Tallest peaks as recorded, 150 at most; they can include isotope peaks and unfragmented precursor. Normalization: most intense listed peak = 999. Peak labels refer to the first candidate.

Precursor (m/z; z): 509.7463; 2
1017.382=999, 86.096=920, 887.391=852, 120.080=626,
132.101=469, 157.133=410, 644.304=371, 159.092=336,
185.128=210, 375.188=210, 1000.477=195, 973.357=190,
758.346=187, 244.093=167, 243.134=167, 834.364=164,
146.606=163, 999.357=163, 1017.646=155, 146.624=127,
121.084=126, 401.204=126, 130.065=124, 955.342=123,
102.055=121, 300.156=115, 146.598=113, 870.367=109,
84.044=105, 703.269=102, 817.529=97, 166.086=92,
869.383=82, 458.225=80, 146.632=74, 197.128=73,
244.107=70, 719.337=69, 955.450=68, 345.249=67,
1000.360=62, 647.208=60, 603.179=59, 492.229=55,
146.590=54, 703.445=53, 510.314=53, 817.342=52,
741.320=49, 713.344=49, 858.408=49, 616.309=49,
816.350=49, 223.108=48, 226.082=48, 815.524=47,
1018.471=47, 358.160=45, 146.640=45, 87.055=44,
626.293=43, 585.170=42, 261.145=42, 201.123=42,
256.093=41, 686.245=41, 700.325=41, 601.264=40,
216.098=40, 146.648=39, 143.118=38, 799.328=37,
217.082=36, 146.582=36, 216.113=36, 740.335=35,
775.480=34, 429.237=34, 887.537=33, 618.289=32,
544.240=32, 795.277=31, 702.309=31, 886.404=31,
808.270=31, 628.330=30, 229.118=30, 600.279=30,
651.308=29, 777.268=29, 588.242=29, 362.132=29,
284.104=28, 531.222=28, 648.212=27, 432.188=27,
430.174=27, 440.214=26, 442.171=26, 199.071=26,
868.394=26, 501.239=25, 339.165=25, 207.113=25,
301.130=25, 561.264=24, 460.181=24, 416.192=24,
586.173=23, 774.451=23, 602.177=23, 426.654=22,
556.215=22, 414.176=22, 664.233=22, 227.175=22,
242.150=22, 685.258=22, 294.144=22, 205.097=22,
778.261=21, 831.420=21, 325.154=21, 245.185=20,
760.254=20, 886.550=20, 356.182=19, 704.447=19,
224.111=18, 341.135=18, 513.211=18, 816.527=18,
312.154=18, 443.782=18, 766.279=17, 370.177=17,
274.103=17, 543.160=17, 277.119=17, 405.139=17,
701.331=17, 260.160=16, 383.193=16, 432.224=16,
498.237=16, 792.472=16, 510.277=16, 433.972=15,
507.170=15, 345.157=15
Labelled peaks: y1 +L at 132.101, y2 +E at 261.145, y3 +N at 375.188, y4 +W at 561.264, y5 +G at 618.289, y6 +T at 719.337, y7 +D at 834.364, b2 +AL at 185.128, b3 +D at 300.156, b4 +T at 401.204, b5 +G at 458.225, b6 +W at 644.304, b7 +N at 758.346, b8 +E at 887.391, y2-H2O at 243.134, y3-NH3 at 358.160, y4-NH3 at 544.240, y5-H2O at 600.279, y5-NH3 at 601.264, y6-NH3 at 702.309, y7-H2O at 816.350, y7-NH3 at 817.342, b4-H2O at 383.193, b5-H2O at 440.214, b6-H2O at 626.293, b7-H2O at 740.335, b7-NH3 at 741.320, b8-H2O at 869.383, b8-NH3 at 870.367, a2 at 157.133, a6 at 616.309, DT-H2O internal at 199.071, LD-CO internal at 201.123, NE-CO internal at 216.098, GW-CO internal at 216.113, DT internal at 217.082, NE-H2O internal at 226.082, LD internal at 229.118, NE internal at 244.093, GW internal at 244.107, DTG-H2O internal at 256.093, DTG internal at 274.103, WN internal at 301.130, TGW internal at 345.157, WNE internal at 430.174, DTGW internal at 460.181, imm E-H2O at 84.044, imm L/I at 86.096, imm N at 87.055, imm E at 102.055, imm W at 159.092
Possible sequences:
1. ALDTGWNEL, probability 99%
Elemental formula: C45H67N11O16
Theoretical neutral mass: 1017.4767 Da
Precursor mass error: +1.3 ppm
Backbone bonds with an ion: 7 of 8
Protein: Spectrin beta chain, non-erythrocytic 1 (SPTBN1, Q01082)
Organism: Homo sapiens
Residues whose order the peaks leave open: A1-L2

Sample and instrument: The sample was sourced from Homo sapiens. Experimental condition: run type: fraction series; strain: SK-N-MC expressing HLA-A*02:01; material: cells; health: Ewing sarcoma; treatment: untreated; extract: HLA class I peptides (bb7.2 immunoprecipitation); fraction: 4. Enzyme: none (no digestion step). The instrument used was Orbitrap Fusion.